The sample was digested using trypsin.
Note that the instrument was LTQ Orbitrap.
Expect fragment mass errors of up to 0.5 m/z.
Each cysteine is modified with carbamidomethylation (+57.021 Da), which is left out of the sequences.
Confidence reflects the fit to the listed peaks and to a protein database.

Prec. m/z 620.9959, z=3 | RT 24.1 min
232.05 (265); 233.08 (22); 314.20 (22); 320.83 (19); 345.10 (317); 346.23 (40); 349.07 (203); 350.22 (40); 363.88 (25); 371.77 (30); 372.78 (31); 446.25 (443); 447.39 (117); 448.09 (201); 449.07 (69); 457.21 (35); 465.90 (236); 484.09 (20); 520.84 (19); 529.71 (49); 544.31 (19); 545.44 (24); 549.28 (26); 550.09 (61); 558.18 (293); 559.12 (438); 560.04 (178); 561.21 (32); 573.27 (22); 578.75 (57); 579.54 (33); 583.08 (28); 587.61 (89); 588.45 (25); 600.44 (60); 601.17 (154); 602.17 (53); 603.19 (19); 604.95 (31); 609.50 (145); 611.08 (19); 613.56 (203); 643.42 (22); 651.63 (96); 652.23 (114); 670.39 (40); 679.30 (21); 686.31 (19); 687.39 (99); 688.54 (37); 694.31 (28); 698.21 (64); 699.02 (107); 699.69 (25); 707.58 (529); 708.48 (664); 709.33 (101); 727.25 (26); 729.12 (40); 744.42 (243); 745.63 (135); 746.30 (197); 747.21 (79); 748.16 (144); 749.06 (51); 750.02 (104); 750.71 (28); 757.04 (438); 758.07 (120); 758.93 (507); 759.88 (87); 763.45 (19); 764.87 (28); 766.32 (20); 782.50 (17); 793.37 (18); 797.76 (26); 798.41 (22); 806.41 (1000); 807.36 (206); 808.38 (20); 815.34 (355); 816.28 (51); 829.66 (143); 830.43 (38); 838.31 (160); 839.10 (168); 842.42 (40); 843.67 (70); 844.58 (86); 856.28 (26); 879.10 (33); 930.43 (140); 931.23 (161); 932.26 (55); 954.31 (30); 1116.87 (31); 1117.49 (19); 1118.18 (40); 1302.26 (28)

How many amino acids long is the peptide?
A total of 17 residues.

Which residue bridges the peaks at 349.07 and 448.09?
Difference 99.02, in line with valine (V) (residue mass 99.07).

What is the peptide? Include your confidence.
NAYVGLQGQWGQLTLGR, confident, 98%

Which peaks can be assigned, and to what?
y(2) 232.05, y(3) 345.10, b(3) 349.07, b(3) isotope 350.22, y(4) 446.25, y(4) isotope 447.39, b(4) 448.09, b(4) isotope 449.07, y(8)^2 465.90, y(9)^2 529.71, y(10)^2 558.18, b(10)^2 or y(5) 559.12, b(11)^2 587.61, b(6)-NH3 601.17, b(6)-NH3 isotope 602.17, b(12)^2 652.23, y(6) 687.39, y(6) isotope 688.54, y(13)^2 707.58, b(13)^2 708.48, y(7) 744.42, b(7) 746.30, b(7) isotope 747.21, b(14)-H2O^2 750.02, y(14)^2 757.04, b(14)^2 758.93, b(15)-H2O^2 806.41, b(15)^2 815.34, y(15)^2 838.31, y(8) 930.43, b(10) 1117.49

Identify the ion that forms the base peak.
The peak at m/z 806.41 belongs to b(15)-H2O^2, i.e. the first 15 residues (NAYVGLQGQWGQLTL), charge 2+ after loss of water.

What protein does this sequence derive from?
Outer membrane porin protein (R38712_02872, A0ABM9IP99, Ralstonia pickettii), residues 102 to 118; it is shared, with other genes numbering 3.

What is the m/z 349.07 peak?
Assignment for m/z 349.07: b(3), i.e. the first 3 residues (NAY), charge 1+.